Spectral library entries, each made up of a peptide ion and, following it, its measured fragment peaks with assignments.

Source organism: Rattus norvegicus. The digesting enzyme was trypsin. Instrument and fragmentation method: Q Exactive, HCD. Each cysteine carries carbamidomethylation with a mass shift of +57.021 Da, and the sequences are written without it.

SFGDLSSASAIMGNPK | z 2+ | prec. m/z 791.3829
162.091 : 60
201.123 : 63 "internal LS"
207.113 : 999 "a2"
226.156 : 65 "y2-H2O"
235.108 : 403 "b2"
244.166 : 246 "y2"
275.174 : 63
286.140 : 43 "internal GDL"
292.129 : 142 "b3"
300.785 : 61
300.825 : 56
303.169 : 59
320.124 : 159 "internal FGD"
341.182 : 59 "y3-NH3"
355.160 : 66
358.207 : 101 "y3"
361.151 : 48
373.171 : 48 "internal GDLS"
389.146 : 93 "b4-H2O"
398.201 : 41 "y4-NH3"
405.216 : 48
407.155 : 320 "b4"
415.230 : 177 "y4"
457.209 : 38
475.220 : 49
492.245 : 131 "a5"
502.230 : 53 "b5-H2O"
520.238 : 47 "b5"
546.272 : 222 "y5"
589.254 : 49 "b6-H2O"
659.355 : 130 "y6"
730.388 : 114 "y7"
817.420 : 340 "y8"
888.461 : 228 "y9"
975.489 : 428 "y10"
1044.505 : 56 "y11-H2O"
1062.523 : 769 "y11"
1175.603 : 171 "y12"
1290.635 : 40 "y13"
1347.654 : 211 "y14"
ID confidence: confident, 99%